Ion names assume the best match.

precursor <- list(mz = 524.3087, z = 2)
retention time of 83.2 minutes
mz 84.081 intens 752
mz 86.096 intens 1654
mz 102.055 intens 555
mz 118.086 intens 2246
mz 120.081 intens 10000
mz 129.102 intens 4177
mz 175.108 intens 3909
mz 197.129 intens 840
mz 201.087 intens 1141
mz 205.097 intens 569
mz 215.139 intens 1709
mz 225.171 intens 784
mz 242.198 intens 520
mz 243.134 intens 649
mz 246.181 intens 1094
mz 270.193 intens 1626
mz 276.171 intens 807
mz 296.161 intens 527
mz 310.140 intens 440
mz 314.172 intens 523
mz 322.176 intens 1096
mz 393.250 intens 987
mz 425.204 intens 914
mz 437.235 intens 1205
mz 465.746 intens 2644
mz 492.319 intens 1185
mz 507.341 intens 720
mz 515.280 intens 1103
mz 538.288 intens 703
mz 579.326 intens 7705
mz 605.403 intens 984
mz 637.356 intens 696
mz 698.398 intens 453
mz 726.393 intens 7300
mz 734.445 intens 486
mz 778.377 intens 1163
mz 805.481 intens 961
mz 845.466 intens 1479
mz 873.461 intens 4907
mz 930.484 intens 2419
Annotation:
- imm K-NH3, 84.081
- imm L/I, 86.096
- a(1), 102.055
- y(1), 118.086
- imm F, 120.081
- a(2), 215.139
- b(2), 243.134
- y(2), 246.181
- b(3)-H2O, 296.161
- b(3), 314.172
- y(3), 393.250
- b(4)-H2O, 425.204
- y(4), 492.319
- b(5)-H2O, 538.288
- y(5), 605.403
- b(6)-H2O, 637.356
- y(6), 734.445
- y(7), 805.481
Matches:
* ELAEIVFKV [confident, 99%]
Elemental formula: C50H82N10O14; Calculated mass: 1046.6012 Da; Mass error: +1.6 ppm; Cleavages seen: 7 of 8; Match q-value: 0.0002; From protein: Small ribosomal subunit protein uS17m (MRPS17, Q9Y2R5); Neutral mass: 1046.603 Da; Stretches of unproven order: E1-L2
Probably co-isolated: RLPPDFFGV (2+, m/z 524.29): y(2) 175.108, b(2) 270.193, y(3) 322.176, b(5) 579.326, b(6) 726.393, y(7) 778.377, b(7) 873.461, b(8) 930.484

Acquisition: The sample material stems from Homo sapiens. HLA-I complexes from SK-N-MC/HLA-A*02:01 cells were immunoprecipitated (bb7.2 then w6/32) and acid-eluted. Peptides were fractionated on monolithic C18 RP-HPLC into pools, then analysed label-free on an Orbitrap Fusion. The sample: run type: fraction series; strain: SK-N-MC expressing HLA-A*02:01; material: cells; health: Ewing sarcoma; treatment: interferon gamma; dose: 100 IU/mL; time: 24 h; extract: HLA class I peptides (bb7.2 immunoprecipitation); fraction: 1. The peptides went into the measurement without being digested by a protease. Instrument and fragmentation method: Orbitrap Fusion, HCD.